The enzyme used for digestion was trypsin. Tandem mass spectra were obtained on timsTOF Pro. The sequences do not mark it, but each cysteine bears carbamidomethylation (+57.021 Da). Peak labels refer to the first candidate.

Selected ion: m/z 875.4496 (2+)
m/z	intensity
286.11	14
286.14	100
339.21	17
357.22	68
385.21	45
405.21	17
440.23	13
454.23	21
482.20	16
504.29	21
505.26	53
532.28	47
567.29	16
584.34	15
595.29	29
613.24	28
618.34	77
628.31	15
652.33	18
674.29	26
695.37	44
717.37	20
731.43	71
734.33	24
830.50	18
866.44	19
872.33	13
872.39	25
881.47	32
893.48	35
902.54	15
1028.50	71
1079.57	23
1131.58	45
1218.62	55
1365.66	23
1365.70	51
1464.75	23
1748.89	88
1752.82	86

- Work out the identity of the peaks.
  286.14 (b3) | 618.34 (y6) | 731.43 (y7) | 357.22 (a4) | 1218.62 (y12) | 505.26 (y5) | 1365.70 (y13) | 532.28 (b5) | 1131.58 (y11) | 385.21 (b4) | 734.33 (b7) | 1464.75 (y14) | 866.44 (parent-H2O 2+) | 830.50 (y8)

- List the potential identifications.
  VDAVFSDDAVILTEAGK (very high, 99%)

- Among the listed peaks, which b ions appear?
  b3, b4, b5 and b7.

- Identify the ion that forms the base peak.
  Ion b3 is the peak at m/z 286.14: the first 3 residues (VDA), charge 1+.